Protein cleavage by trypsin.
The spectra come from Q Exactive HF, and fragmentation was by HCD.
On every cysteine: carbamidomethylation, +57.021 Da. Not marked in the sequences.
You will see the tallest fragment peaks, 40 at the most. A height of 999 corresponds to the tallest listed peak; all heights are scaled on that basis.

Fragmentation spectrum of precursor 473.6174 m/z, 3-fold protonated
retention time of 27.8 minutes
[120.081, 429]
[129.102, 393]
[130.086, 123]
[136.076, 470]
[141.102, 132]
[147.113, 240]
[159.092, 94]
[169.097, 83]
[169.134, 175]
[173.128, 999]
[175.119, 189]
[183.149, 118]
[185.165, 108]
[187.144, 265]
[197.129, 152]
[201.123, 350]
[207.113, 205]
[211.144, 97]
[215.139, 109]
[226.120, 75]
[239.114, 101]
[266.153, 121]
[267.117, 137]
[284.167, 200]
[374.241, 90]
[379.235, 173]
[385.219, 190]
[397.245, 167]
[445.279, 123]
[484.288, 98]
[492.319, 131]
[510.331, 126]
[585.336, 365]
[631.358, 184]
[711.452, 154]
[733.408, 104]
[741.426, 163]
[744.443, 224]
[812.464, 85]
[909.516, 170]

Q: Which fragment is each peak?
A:
y1-H2O	129.10
y1-NH3	130.09
y1	147.11
a2	183.15
b2	211.14
internal PAG	226.12
b4-H2O	379.24
y3	385.22
b4	397.25
y4	484.29
b5-H2O	492.32
b5	510.33
y5	585.34
y7	741.43
y8	812.46
y9	909.52

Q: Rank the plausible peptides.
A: LPVSIPAGVTVTHK, very high